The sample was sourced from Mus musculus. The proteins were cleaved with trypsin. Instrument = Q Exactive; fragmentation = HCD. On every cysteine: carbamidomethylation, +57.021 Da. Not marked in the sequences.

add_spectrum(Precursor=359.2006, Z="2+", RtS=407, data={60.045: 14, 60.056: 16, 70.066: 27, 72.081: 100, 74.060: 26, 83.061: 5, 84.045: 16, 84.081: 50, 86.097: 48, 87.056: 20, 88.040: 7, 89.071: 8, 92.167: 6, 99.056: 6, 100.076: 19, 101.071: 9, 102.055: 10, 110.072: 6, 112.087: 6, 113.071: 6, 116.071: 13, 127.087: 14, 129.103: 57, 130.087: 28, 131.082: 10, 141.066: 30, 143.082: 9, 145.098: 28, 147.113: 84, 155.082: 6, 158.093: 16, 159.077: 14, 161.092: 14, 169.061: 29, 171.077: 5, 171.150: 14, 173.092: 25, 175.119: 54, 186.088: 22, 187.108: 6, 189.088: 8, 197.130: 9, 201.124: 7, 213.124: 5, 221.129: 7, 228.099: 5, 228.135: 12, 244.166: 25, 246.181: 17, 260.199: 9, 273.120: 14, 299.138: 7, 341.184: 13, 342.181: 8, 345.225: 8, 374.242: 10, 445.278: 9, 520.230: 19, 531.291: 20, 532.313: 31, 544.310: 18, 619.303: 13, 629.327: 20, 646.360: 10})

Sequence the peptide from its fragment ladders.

For the precursor at m/z 359.2006 in charge state 2+, the neutral mass is 716.387 Da.

Take water plus a proton (19.018) as the start and read the y series from the C-terminus:
y1 147.113: +128.095 = K
y2 260.199: +113.086 = L/I
y3 374.242: +114.043 = N
y4 445.278: +71.036 = A
y5 532.313: +87.035 = S
y6 646.360: +114.047 = N
The last y ion falls 71.03 short of MH+, which corresponds to A

The b series is read from the N-terminus and starts from a proton (1.007):
b2 186.088: +185.081 = a gap that fits A + N, or G + Q (order open)
b3 273.120: +87.032 = S

The matching sequence is ANSANLK, which has a calculated mass of 716.382 Da. Caveat: nothing in these steps tells L from I.

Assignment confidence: firm
Peak assignments:
S immonium	60.045
K-NH3 immonium	84.081
L/I immonium	86.097
N immonium	87.056
y1-H2O+	129.103
y1-NH3+	130.087
y1+	147.113
a2+	158.093
b2-NH3+	169.061
b2+	186.088
y2+	260.199
b3+	273.120
y3+	374.242
y4+	445.278
y5+	532.313
y6-NH3+	629.327
y6+	646.360